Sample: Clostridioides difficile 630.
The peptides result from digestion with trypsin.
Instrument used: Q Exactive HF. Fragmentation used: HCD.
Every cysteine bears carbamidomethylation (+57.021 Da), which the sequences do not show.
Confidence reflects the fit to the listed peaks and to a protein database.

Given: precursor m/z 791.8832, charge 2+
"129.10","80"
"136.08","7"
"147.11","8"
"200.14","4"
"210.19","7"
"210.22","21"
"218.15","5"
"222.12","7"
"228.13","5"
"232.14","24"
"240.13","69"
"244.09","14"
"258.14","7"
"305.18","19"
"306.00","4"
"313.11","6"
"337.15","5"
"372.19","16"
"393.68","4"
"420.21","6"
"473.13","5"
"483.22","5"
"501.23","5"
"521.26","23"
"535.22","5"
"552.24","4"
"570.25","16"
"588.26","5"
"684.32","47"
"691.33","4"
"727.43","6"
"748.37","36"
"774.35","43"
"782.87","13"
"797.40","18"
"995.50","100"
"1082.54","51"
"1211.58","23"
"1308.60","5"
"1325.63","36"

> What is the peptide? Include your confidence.
EKNESPTIYTDSAK (prob. 99%)

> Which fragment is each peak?
129.10  y1-H2O
136.08  immonium Y
147.11  y1
200.14  y2-H2O
218.15  y2
240.13  b2-H2O
244.09  int. NE
258.14  b2
305.18  y3
372.19  b3
420.21  y4
483.22  b4-H2O
501.23  b4
521.26  y5
570.25  b5-H2O
588.26  b5
684.32  y6
691.33  int. PTIYTD
782.87  prec-H2O^2+
797.40  y7
995.50  y9
1082.54  y10
1211.58  y11
1308.60  y12-NH3
1325.63  y12

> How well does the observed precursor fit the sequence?
theoretical_mz=791.8834; error=-0.2 ppm.

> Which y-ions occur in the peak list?
y1, y2, y3, y4, y5, y6, y7, y9, y10, y11 and y12.